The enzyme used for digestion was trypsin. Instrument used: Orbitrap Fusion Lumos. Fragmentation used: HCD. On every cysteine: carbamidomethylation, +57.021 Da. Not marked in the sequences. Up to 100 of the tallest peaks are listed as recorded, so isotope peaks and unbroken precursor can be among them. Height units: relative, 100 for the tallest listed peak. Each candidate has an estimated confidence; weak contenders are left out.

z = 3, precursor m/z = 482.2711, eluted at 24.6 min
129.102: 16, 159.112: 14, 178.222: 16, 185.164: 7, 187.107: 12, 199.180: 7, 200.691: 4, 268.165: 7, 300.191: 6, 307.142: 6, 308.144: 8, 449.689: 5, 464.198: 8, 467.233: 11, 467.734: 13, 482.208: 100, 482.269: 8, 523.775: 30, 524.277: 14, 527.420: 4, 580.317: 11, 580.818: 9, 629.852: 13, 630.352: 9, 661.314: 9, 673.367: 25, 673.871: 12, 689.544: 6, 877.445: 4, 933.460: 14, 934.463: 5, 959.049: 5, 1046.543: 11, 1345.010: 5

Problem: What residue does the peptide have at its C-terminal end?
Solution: Residue: arginine (R).

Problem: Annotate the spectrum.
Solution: 661.314 y5+, 933.460 y8+ +GSK, 467.233 y8++, 1046.543 y9+ +L, 523.775 y9++, 580.317 y10++ +I, 629.852 y11++ +V, 673.367 y12++ +S, 187.107 b2+ +VS, 268.165 b3-H2O+, 159.112 a2+, 482.269 prec+++, 300.191 internal-SVI, 467.734 y8++ isotope, 524.277 y9++ isotope, 580.818 y10++ isotope, 630.352 y11++ isotope, 673.871 y12++ isotope, 934.463 y8+ isotope

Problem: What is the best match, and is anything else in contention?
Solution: VSVILGSKEEVER
Confidence: firm

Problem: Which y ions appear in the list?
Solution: y5, y8, y9, y10, y11 and y12.